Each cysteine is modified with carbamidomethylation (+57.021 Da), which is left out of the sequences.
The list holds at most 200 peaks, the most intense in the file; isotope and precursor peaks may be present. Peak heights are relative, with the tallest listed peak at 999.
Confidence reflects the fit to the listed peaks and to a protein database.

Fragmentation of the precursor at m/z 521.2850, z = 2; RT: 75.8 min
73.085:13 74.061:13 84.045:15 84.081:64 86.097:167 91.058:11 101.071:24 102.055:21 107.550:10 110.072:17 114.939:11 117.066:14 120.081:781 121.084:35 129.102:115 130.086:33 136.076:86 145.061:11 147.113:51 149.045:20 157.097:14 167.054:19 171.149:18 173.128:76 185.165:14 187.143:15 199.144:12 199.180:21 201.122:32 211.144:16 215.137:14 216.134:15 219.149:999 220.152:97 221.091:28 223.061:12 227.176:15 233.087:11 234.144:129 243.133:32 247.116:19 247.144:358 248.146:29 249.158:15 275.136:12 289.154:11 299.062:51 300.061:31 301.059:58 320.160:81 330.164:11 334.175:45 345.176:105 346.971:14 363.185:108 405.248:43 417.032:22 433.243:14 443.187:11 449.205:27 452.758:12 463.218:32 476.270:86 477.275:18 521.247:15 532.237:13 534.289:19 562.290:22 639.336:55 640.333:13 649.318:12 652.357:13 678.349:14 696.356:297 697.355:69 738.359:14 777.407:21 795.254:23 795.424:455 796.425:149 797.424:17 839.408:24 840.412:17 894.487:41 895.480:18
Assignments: y1 +K 147.11; y2 +S 234.14; y3 +E 363.19; y4 +I 476.27; y5 +Y 639.34; y6 +G 696.36; y7 +V 795.42; y8 +V 894.49; b2 +FV 247.14; y1-H2O 129.10; y1-NH3 130.09; y2-H2O 216.13; y3-H2O 345.18; y6-H2O 678.35; y7-H2O 777.41; a2 219.15; internal-VG 157.10; internal-VV-CO 171.15; internal-VV 199.14; internal-IE-CO 215.14; internal-GY 221.09; internal-IE 243.13; internal-VGY 320.16; internal-IES 330.16; internal-GYI 334.18; internal-VGYI 433.24; internal-GYIE 463.22; immonium E-H2O 84.05; immonium K-NH3 84.08; immonium L/I 86.10; immonium E 102.06; immonium F 120.08; immonium Y 136.08; immonium F iso1 121.08; a2 iso1 220.15; b2 iso1 248.15; y4 iso1 477.28; y6 iso1 697.36; y7 iso1 796.43; y7 iso2 797.42
Peptide: FVVGYIESK
Confidence: 0.99
Other possibilities: n/a
Explained intensity: 84% | Order not shown by the fragments: none

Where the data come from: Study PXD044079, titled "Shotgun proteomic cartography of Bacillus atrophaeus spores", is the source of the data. Taxonomy: Bacillus atrophaeus ATCC 9372. The sample: strain: ATCC 9372; material: spores; extract: SDS-PAGE single band, trypsin digest. Cleavage enzyme: trypsin. What were the spectra measured on? Q Exactive HF.